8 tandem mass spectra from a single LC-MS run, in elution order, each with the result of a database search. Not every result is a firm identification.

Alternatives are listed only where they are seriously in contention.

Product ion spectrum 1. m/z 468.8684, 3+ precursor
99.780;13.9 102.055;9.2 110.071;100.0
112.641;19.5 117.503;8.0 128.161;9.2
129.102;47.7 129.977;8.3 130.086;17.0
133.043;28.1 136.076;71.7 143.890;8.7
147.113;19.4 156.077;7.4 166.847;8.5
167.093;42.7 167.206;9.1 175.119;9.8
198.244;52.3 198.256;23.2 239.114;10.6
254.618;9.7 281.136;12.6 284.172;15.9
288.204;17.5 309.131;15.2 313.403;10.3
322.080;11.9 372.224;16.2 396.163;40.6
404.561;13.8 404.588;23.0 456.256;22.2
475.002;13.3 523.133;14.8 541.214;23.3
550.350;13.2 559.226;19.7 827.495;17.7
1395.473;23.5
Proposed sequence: unidentified

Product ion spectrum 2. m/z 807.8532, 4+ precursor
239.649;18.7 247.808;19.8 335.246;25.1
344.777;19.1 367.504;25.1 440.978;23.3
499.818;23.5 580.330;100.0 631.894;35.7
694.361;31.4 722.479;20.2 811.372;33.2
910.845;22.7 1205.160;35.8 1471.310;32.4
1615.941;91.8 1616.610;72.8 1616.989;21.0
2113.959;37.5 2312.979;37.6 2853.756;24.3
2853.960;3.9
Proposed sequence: unidentified

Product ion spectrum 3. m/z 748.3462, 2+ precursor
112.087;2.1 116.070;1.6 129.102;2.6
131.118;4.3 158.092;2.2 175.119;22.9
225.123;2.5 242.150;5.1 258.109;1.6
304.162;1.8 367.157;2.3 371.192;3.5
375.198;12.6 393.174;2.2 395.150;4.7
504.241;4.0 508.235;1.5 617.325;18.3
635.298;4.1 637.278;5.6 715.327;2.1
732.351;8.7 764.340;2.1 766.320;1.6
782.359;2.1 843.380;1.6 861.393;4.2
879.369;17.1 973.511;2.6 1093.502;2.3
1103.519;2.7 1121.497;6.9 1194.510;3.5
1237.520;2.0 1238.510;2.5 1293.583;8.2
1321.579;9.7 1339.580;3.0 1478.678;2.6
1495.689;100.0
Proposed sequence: QHQNEAQIENER, 45% / anything else, 55%
Fragment annotation:
- imm(R-NH3), 112.09
- y1-NH3, 158.09
- y1, 175.12
- y2, 304.16
- b4, 508.24
- b5, 637.28
- a11, 1293.58
- b11, 1321.58
- p, 1495.69

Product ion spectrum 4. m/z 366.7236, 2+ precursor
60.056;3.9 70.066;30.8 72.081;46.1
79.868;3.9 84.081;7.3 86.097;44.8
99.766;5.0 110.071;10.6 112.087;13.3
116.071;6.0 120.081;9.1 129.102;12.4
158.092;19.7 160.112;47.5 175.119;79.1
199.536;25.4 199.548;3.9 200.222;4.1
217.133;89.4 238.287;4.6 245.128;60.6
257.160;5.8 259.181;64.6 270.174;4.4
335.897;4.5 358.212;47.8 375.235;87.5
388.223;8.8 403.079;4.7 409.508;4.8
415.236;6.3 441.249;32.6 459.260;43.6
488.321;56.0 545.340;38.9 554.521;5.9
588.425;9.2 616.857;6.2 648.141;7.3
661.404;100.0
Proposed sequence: AGKTSLR, 25% / anything else, 75%
Fragment annotation:
- imm(K-NH3), 84.08
- imm(L/I), 86.10
- imm(R-NH3), 112.09
- y1-NH3, 158.09
- y1, 175.12
- b3, 257.16
- b4, 358.21
- y3, 375.24
- y4-NH3, 459.26
- y6, 661.40

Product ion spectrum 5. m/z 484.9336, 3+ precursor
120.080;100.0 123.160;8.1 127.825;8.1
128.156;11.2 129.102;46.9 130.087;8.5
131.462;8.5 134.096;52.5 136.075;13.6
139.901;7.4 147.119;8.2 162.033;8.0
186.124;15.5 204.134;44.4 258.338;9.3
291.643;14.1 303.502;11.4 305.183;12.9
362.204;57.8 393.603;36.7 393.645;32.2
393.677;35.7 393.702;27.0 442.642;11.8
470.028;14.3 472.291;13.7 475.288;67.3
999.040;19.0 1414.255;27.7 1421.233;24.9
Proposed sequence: KLISWFSQTNTK, 60% / anything else, 40%
Fragment annotation:
- imm(F), 120.08
- y1-H2O, 129.10
- y1-NH3, 130.09
- y3, 362.20

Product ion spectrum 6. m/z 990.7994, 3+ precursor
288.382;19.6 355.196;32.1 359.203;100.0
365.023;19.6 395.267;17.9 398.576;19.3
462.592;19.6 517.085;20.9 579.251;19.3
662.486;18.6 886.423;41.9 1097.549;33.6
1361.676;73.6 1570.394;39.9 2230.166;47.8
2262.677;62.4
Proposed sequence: unidentified

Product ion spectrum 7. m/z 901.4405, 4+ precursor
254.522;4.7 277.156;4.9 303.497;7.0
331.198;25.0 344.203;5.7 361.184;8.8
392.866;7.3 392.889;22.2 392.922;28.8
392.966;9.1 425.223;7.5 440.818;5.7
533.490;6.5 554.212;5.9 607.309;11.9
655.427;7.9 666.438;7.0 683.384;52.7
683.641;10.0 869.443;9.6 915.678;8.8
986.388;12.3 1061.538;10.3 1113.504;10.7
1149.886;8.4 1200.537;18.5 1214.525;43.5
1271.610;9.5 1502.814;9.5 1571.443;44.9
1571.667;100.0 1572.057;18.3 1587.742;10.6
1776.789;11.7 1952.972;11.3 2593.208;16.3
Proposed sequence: not identified

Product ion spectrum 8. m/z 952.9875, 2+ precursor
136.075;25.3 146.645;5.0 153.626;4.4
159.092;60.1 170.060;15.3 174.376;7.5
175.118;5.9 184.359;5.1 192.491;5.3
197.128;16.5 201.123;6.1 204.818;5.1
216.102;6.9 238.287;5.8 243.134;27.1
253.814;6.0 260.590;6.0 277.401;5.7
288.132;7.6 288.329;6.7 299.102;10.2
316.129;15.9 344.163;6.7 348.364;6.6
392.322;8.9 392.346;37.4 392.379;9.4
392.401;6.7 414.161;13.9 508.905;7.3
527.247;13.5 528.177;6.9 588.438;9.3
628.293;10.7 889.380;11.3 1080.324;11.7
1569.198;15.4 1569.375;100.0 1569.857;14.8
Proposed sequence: not identified

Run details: Species: Schistosoma mansoni. Digestion: trypsin.